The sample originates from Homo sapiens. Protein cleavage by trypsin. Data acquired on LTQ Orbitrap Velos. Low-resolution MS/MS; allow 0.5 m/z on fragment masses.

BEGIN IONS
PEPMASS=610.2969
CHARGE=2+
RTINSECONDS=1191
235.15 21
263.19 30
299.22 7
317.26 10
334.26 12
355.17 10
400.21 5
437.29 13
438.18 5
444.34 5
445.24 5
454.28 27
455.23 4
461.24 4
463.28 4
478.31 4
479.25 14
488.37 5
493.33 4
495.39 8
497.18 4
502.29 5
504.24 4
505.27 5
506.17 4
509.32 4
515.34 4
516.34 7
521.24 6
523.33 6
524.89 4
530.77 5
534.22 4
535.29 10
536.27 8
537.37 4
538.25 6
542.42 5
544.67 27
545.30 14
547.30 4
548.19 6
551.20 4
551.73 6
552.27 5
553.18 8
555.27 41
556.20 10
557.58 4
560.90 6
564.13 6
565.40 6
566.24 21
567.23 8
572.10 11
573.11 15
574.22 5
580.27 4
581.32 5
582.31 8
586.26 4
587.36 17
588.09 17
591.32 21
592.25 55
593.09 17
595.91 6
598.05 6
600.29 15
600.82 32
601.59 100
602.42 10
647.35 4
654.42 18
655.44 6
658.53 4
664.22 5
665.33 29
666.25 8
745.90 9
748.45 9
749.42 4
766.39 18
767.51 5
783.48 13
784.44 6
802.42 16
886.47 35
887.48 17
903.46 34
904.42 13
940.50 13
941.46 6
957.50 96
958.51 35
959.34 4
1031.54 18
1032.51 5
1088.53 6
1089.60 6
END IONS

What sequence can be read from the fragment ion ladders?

Precursor m/z = 610.2969, charge = 2+, neutral mass = 1218.579 Da.

y ions, from the C-terminus, starting at water plus a proton (19.018):
y(n) 317.26: +298.24 = an open gap
y(n) 454.28: +137.02 = H
y(n) 555.27: +100.99 = T
y(n) 654.42: +99.15 = V
y(n) 783.48: +129.06 = E
y(n) 886.47: +102.99 = C
y(n) 957.50: +71.03 = A
MH+ - last y ion: 262.09 = a gap that fits D + F, or D + M(+15.99), or M + M, or V + Y (order open)

Take a proton (1.007) as the start and read the b series from the N-terminus:
b2 263.19: +262.18 = a gap that fits D + F, or D + M(+15.99), or M + M, or V + Y (order open)
b3 334.26: +71.07 = A
b5 566.24: +231.98 = a gap that fits C + E, or M + T (order open)
b6 665.33: +99.09 = V
b7 766.39: +101.06 = T
b8 903.46: +137.07 = H
b9 1031.54: +128.08 = K/Q
b10 1088.53: +56.99 = G
MH+ minus water minus the last b ion: 113.05 = L/I

From these steps alone: [262.18]ACEVTH(K/Q)GL. Leu and Ile weigh the same, so both are written L.

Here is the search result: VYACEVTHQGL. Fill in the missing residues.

The gap of 262.18 is VY, calculated 262.132.
Total: 1218.570 Da calculated, 1218.579 Da from the precursor.

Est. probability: 0.90
Peak labels:
- a2, 235.15
- b2, 263.19
- y3-H2O, 299.22
- y3, 317.26
- b3, 334.26
- b4 or y4-NH3, 437.29
- y4, 454.28
- y4 13C, 455.23
- y9^2, 479.25
- b5-H2O, 548.19
- y5, 555.27
- y5 13C, 556.20
- b5, 566.24
- b5 13C, 567.23
- parent-H2O^2, 601.59
- b6-H2O, 647.35
- y6, 654.42
- y6 13C, 655.44
- b6, 665.33
- b6 13C, 666.25
- b7-H2O, 748.45
- b7-H2O 13C, 749.42
- b7, 766.39
- b7 13C, 767.51
- y7, 783.48
- y7 13C, 784.44
- y8, 886.47
- y8 13C, 887.48
- b8, 903.46
- b8 13C, 904.42
- y9-NH3, 940.50
- y9-NH3 13C, 941.46
- y9, 957.50
- y9 13C, 958.51
- b9, 1031.54
- b9 13C, 1032.51
- b10, 1088.53